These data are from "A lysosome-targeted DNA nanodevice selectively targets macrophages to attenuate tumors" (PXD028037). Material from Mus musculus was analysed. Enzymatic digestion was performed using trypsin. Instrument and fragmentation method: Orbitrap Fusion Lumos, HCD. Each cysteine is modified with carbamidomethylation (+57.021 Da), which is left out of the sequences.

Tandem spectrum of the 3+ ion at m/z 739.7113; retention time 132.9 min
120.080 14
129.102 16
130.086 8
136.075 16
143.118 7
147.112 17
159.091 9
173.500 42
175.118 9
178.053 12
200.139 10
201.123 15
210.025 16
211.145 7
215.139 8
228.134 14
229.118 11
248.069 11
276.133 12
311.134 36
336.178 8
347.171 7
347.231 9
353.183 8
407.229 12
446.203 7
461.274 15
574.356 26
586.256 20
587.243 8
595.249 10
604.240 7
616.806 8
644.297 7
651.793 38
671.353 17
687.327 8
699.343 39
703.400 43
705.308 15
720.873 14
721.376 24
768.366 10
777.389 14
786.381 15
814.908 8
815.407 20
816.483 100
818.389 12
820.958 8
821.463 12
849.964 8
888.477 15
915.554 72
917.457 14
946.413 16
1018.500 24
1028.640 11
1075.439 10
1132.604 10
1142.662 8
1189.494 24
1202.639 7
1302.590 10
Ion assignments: {"147.112": "y_1 +K", "347.231": "y_3 +SL", "461.274": "y_4 +N", "574.356": "y_5 +I", "703.400": "y_6 +E", "816.483": "y_7 +L", "915.554": "y_8 +V", "1028.640": "y_9 +L", "586.256": "b_5", "699.343": "b_6 +I", "786.381": "b_7 +S", "946.413": "b_8 +C", "1075.439": "b_9 +E", "1189.494": "b_10 +N", "595.249": "b_10++", "1302.590": "b_11 +L", "651.793": "b_11++", "129.102": "y_1-H2O", "130.086": "y_1-NH3", "768.366": "b_7-H2O", "671.353": "a_6", "200.139": "internal-NI-CO", "201.123": "internal-IS", "228.134": "internal-NI", "248.069": "internal-SC"}
Candidates:
#1 GREENISCENLVLEINSLK, probability 0.99
PTMs: only the fixed ones
Precursor mass error: +0.6 ppm
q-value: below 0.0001
Protein: Translation initiation factor eIF2B subunit epsilon (Eif2b5, Q8CHW4)
Residues: 560-578
Observed mass: 2216.112 Da